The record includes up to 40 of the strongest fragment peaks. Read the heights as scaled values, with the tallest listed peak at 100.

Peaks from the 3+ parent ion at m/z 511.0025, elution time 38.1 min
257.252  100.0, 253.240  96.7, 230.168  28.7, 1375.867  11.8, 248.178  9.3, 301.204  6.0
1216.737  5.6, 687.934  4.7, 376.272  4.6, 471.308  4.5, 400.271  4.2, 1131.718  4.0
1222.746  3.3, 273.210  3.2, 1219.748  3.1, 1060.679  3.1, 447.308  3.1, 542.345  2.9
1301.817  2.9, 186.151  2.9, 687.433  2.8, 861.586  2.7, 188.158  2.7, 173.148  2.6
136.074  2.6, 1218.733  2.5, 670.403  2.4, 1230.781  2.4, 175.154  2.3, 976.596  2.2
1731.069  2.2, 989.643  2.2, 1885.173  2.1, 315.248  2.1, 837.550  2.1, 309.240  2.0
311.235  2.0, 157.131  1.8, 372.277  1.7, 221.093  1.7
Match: [TMT6plex]-AVAAQGK[TMT6plex]AK[TMT6plex]
ID confidence: 0.90
Modifications: a TMT 6/10/11-plex tag on the N-terminus, a TMT 6/10/11-plex tag on K7 and a TMT 6/10/11-plex tag on K9; Chemical formula: C60[13C]12H126N15[15N]3O17; Calculated monoisotopic mass: 1529.9862 Da; Matched intensity: 22%; Backbone bonds with an ion: 7 of 8; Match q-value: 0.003; Measured neutral mass: 1529.986 Da; Order not fixed by the main ion series: G6-K7
Labelled peaks: 230.168 = intact tag, 273.210 = a1, 301.204 = b1, 372.277 = a2, 376.272 = y1, 400.271 = b2, 447.308 = y2, 471.308 = b3, 542.345 = b4, 670.403 = b5, 861.586 = y4, 989.643 = y5, 1060.679 = y6, 1131.718 = y7, 1230.781 = y8

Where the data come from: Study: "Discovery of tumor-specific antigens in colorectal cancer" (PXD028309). The biological material was derived from Homo sapiens. Sample conditions: material: cells; strain: RKO; clinical group: colorectal carcinoma; extract: MHC class I immunoprecipitation (W6/32); tmt channels: four technical replicates of one cell line (126-129). Proteins were subjected to digestion with trypsin. Spectrometer: Orbitrap Exploris 480.